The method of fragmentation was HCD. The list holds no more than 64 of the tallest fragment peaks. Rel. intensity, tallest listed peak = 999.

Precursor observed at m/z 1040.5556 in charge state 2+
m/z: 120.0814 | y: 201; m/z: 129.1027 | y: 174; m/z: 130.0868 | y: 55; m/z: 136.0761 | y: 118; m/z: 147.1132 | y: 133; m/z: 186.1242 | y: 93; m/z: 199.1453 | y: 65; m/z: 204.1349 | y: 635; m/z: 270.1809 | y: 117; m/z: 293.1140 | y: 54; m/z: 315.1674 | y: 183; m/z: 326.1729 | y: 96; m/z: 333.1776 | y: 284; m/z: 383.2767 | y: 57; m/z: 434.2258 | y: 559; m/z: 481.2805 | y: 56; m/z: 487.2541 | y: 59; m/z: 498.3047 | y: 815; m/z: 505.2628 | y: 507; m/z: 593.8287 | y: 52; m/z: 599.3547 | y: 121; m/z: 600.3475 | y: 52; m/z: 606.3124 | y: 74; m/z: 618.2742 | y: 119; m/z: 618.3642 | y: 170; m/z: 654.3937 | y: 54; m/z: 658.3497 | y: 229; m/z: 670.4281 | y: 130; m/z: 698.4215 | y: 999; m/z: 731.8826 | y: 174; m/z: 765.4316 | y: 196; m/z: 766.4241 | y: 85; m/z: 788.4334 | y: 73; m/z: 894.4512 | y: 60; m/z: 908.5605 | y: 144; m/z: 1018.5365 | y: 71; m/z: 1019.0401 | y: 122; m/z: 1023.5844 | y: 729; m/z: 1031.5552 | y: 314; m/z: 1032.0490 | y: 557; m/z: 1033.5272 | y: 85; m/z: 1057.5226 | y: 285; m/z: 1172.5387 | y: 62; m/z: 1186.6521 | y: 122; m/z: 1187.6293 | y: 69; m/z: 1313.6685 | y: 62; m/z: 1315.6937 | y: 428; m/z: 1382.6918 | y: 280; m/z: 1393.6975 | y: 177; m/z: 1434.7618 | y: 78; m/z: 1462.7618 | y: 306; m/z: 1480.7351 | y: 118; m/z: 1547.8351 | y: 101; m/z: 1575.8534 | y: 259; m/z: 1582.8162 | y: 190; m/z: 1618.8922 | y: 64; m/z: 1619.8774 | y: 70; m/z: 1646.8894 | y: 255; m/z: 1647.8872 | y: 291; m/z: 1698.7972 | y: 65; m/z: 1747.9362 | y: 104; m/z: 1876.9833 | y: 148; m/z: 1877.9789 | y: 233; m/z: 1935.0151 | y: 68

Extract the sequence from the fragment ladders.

A precursor at m/z 1040.5556 with charge 2+ means a neutral mass of 2079.097 Da.

With water plus a proton (19.018) as the starting point, the y ladder from the C-terminus reads:
y1 147.1132: +128.0954 = K
y2 204.1349: +57.0217 = G
y3 333.1776: +129.0427 = E
y4 434.2258: +101.0482 = T
y5 505.2628: +71.0370 = A
y(n) 894.4512: +389.1884 = an open gap
y(n) 1057.5226: +163.0714 = Y
y(n) 1172.5387: +115.0161 = D
y(n) 1382.6918: +210.1531 = a gap that may be L/I + P (this step gives no order)
y(n) 1582.8162: +200.1244 = a gap that may be L/I + S, or T + V (this step gives no order)
Last y -> MH+ (whole peptide): 497.29 = an open gap

b fragments, read from the N-terminus, starting with one proton (1.007):
b(n) 383.2767: +382.2694 = an open gap
b(n) 498.3047: +115.0280 = D
b(n) 599.3547: +101.0500 = T
b(n) 698.4215: +99.0668 = V
b(n) 908.5605: +210.1390 = a gap that may be L/I + P (this step gives no order)
b(n) 1023.5844: +115.0239 = D
b(n) 1186.6521: +163.0677 = Y
b(n) 1315.6937: +129.0416 = E
b(n) 1462.7618: +147.0681 = F
b(n) 1575.8534: +113.0916 = L/I
b(n) 1646.8894: +71.0360 = A
b(n) 1747.9362: +101.0468 = T
b(n) 1876.9833: +129.0471 = E
Gap between the last b ion and the whole peptide (MH+, less water): 185.11 = a gap that may be G + K (this step gives no order)

Result: [382.2694 Da]DTV[210.1390 Da]DYEFLATEGK, incomplete where a mass is shown. L = Leu or Ile.

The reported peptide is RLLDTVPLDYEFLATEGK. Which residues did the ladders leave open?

RLL weighs 382.269, for the gap of 382.2694.
PL weighs 210.137, for the gap of 210.1390.
Calculated mass 2079.089 Da; observed 2079.097 Da.

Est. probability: 99%
Marked peaks:
imm F 120.0814
y1-H2O 129.1027
y1-NH3 130.0868
imm Y 136.0761
y1 147.1132
y2-H2O 186.1242
y2 204.1349
internal YE 293.1140
y3-H2O 315.1674
internal PLD 326.1729
y3 333.1776
b3 383.2767
y4 434.2258
b4-NH3 481.2805
y5-H2O 487.2541
b4 498.3047
y5 505.2628
b10++ 593.8287
b5 599.3547
internal PLDYE 618.2742
b11++ 658.3497
a6 670.4281
b6 698.4215
b12++ 731.8826
b13++ 788.4334
y8 894.4512
b8 908.5605
b9 1023.5844
precursor-H2O++ 1031.5552
precursor-NH3++ 1032.0490
y9 1057.5226
y10 1172.5387
b10 1186.6521
b11 1315.6937
y12 1382.6918
a12 1434.7618
b12 1462.7618
b13 1575.8534
y14 1582.8162
a14 1618.8922
b14 1646.8894
b14 13C 1647.8872
b15 1747.9362
b16 1876.9833
b16 13C 1877.9789